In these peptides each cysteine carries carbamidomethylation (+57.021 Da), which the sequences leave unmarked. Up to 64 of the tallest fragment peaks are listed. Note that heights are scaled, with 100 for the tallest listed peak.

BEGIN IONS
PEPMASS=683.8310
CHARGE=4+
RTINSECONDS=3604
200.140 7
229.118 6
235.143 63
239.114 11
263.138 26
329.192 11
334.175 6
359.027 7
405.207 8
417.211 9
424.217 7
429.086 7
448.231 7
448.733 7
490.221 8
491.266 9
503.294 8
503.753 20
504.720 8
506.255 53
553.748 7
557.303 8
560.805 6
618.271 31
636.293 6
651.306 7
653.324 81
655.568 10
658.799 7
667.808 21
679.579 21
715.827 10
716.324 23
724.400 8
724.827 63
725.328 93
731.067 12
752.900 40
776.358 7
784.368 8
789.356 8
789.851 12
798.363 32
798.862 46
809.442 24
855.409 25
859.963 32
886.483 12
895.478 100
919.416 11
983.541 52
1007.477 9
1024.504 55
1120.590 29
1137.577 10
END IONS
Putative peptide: HTSQNTSNHVEVNFLEK[GG]FTTER (0.99)
Modifications: a diglycine remnant of ubiquitin on K17 | Intensity explained: 54% | Cleavages seen: 11 of 21 | Protein: C->U-editing enzyme APOBEC-1 (Apobec1, P51908) | Protein positions: 53-74 | Organism: Mus musculus | Observed mass: 2731.295 Da | Stretches of unproven order: H1-T2, S3-V10, T20-R22
Marked peaks: VE internal (229.118), b2 (239.114), y3 (405.207), y6++ (448.231), y6++ isotope (448.733), y7-H2O++ (503.753), y4 (506.255), b10++ (553.748), b11++ (618.271), y5-NH3 (636.293), y5 (653.324), b12-H2O++ (658.799), b12++ (667.808), prec-NH3++++ (679.579), b13-H2O++ (715.827), b13-NH3++ (716.324), b13++ (724.827), b13++ isotope (725.328), b14-H2O++ (789.356), b14-NH3++ (789.851), b14++ (798.363), b14++ isotope (798.862), b16++ (919.416), y7-NH3 (1007.477), y7 (1024.504), y8 (1137.577)
Probable second peptide in the scan: YVATLGVEVHPLVFHTNR, charge 3, m/z 684.71; its peaks: b2 (263.138), b3 (334.175), y7 (886.483), y8 (983.541), y9 (1120.590)

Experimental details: Taxonomy: Mus musculus. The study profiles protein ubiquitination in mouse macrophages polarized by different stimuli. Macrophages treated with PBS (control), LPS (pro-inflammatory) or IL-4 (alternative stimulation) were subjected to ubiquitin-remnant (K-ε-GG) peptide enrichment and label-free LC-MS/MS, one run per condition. Sample details: material: macrophages; treatment: interleukin-4; extract: K-ε-GG ubiquitin remnant peptide enrichment. The digestion used trypsin. Spectra were acquired by HCD fragmentation; the instrument was Q Exactive.